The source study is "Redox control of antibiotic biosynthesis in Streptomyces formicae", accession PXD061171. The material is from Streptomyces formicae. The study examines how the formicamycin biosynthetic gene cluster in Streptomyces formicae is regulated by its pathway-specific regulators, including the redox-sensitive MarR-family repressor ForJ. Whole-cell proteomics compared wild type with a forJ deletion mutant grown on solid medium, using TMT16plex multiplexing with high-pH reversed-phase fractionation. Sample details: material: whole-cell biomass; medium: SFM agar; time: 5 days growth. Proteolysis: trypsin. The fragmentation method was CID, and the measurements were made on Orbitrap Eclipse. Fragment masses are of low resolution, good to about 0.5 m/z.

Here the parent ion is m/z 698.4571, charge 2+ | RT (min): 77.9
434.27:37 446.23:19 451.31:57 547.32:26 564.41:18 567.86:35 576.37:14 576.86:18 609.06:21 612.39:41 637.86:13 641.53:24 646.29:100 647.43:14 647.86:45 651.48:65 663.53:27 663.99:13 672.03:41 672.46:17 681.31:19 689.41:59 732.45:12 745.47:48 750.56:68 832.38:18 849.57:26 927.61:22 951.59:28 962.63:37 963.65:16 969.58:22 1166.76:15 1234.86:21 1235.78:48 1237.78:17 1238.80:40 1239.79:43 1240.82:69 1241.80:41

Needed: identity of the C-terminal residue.
Lysine [K].

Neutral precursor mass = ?
1394.900 Da. Working: subtract the proton mass 1.00728 from the m/z, then multiply by 2.

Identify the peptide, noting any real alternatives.
(+304.21)-ELVVSLK(+304.21) 0.99

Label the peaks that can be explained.
| m/z | ion |
|---|---|
| 646.29 | b3+ |
| 750.56 | y4+ |
| 651.48 | y3+ |
| 689.41 | p-H2O++ |
| 451.31 | y1+ |
| 745.47 | b4+ |
| 962.63 | y6+ |
| 434.27 | b1+ |
| 547.32 | b2+ |
| 849.57 | y5+ |
| 927.61 | b6-H2O+ |
| 832.38 | b5+ |
| 564.41 | y2+ |
| 963.65 | y6+ isotope |
| 647.43 | b3+ isotope |
| 732.45 | y4-H2O+ |